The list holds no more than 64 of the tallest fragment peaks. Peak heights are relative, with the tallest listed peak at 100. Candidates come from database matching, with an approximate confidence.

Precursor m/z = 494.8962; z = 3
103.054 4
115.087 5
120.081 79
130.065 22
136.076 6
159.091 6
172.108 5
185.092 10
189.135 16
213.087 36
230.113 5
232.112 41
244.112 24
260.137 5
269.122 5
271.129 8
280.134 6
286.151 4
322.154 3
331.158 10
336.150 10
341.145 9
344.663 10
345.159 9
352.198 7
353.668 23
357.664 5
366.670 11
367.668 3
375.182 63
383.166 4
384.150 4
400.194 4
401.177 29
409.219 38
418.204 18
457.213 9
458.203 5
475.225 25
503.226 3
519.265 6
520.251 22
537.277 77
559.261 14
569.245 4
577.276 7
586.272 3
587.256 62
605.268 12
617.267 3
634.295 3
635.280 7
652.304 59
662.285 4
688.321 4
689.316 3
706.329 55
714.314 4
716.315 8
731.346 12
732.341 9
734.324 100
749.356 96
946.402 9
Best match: ERDWFPDQGYR(+14.02)
How sure: secure, 99%
Alternative assignments: none found
Mods: methylation on R11
Molecular formula: C67H91N19O20
Calculated monoisotopic mass: 1481.6688 Da
Intensity explained: 74%
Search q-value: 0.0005
From protein: Protein PRRC2C (PRRC2C, Q9Y520)
Position in protein: 1176-1186
Organism: Homo sapiens
Assignments: 189.135 y1 | 352.198 y2 | 409.219 y3 | 537.277 y4 | 652.304 y5 | 749.356 y6 | 375.182 y6++ | 286.151 b2 | 401.177 b3 | 587.256 b4 | 734.324 b5 | 367.668 b5++ | 946.402 b7 | 172.108 y1-NH3 | 519.265 y4-H2O | 520.251 y4-NH3 | 634.295 y5-H2O | 635.280 y5-NH3 | 731.346 y6-H2O | 366.670 y6-NH3++ | 269.122 b2-NH3 | 383.166 b3-H2O | 384.150 b3-NH3 | 569.245 b4-H2O | 716.315 b5-H2O | 559.261 a4 | 706.329 a5 | 185.092 PD-CO internal | 213.087 PD internal | 341.145 PDQ internal | 120.081 imm(F) | 136.076 imm(Y) | 159.091 imm(W)

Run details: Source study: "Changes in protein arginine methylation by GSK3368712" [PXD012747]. Organism of origin: Homo sapiens. The protease here was trypsin. Fragmentation by HCD.